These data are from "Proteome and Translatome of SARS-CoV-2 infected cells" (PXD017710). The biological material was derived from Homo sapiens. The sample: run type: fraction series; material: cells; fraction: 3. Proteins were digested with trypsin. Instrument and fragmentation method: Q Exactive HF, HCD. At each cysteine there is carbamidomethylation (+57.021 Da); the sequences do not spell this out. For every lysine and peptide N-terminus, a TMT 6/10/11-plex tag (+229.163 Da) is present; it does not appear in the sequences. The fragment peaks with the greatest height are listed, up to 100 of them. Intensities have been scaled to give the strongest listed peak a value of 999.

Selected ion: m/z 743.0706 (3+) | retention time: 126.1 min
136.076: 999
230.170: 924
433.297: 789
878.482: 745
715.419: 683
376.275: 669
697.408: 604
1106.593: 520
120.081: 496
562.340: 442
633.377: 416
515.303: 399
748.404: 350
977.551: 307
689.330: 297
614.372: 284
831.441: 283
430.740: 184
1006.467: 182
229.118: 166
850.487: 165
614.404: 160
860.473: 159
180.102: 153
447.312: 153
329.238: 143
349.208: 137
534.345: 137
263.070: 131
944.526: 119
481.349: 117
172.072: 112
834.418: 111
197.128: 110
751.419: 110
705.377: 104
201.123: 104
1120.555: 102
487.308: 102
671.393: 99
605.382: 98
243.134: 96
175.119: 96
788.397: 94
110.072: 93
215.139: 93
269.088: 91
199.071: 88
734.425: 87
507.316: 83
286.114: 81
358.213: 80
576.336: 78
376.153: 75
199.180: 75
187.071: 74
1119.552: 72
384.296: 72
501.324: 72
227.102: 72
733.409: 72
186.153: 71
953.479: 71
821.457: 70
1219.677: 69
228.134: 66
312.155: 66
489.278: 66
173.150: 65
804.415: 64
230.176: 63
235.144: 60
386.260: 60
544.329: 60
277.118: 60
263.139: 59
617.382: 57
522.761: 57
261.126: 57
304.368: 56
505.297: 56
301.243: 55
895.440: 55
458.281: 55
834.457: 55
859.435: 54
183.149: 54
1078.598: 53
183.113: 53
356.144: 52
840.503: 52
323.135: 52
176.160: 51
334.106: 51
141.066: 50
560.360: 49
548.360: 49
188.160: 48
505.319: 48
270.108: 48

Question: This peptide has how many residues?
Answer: It contains 16 residues.

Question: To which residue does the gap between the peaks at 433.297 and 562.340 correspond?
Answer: The gap comes to 129.043. The residue that fits is glutamate (E), residue mass 129.043.

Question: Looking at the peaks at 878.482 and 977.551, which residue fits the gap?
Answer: Spacing 99.069 -> valine (V), residue mass 99.068.

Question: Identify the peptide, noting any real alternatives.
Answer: VGEVTYVELLM[Oxidation]DAEGK (99%)

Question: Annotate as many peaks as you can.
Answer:
ion	m/z
Imm-Y	136.076
tag ion	230.170
y2	433.297
b6	878.482
b5	715.419
y1	376.275
b5-H2O	697.408
b8	1106.593
y3	562.340
y4	633.377
b3	515.303
y5	748.404
b7	977.551
b4	614.372
y6-CH4SO	831.441
internal EV	229.118
a6	850.487
b6-H2O	860.473
b1	329.238
internal M[Oxidation]D	263.070
y7-CH4SO	944.526
internal VT	201.123
a3	487.308
internal EL	243.134
internal EL-CO	215.139
internal LM[Oxidation]D	376.153
internal GE	187.071
b9	1219.677
internal YV-CO	235.144
b2	386.260
y3-H2O	544.329
internal YV	263.139
internal LM[Oxidation]	261.126
a1	301.243
y6	895.440
a8	1078.598
internal VT-H2O	183.113
internal M[Oxidation]DA	334.106

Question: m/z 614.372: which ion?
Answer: That peak, m/z 614.372, is b4: the first 4 residues (VGEV), charge 1+.

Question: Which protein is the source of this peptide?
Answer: Heterogeneous nuclear ribonucleoprotein M (HNRNPM, P52272), residues 95 to 110.